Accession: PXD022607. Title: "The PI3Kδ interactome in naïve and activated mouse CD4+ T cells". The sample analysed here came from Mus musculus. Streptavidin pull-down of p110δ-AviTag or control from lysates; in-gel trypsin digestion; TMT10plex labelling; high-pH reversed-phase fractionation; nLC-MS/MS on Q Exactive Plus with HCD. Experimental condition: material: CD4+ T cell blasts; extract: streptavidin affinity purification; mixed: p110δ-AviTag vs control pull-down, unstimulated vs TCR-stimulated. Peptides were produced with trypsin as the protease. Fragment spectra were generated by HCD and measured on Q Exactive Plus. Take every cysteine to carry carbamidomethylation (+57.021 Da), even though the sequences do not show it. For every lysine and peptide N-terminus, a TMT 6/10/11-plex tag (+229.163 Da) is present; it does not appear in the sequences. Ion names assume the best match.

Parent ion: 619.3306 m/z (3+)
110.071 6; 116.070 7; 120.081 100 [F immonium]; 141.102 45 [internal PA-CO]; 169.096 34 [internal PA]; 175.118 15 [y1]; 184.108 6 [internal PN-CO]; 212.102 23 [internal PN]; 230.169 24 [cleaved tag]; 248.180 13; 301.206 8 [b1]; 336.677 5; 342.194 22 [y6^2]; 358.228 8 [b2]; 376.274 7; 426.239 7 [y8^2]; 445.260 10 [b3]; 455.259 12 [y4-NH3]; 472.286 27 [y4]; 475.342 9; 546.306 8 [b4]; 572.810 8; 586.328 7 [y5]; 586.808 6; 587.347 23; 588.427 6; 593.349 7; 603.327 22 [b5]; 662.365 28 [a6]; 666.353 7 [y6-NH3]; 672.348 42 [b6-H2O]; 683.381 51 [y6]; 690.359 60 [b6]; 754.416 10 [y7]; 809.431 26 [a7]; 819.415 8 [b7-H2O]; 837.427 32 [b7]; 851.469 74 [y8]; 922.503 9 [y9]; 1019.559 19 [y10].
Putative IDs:
1. AGSTGSFPAPAPNPSLR (almost certain, 99%)
Modifications: only the fixed ones
Monoisotopic mass: 1854.9791 Da
Error: -4.9 ppm
Bond coverage: 14 of 16
From protein: SURP and G-patch domain-containing protein 1 (Sugp1, Q8CH02)
Species: Mus musculus
Residues whose order the peaks leave open: P14-L16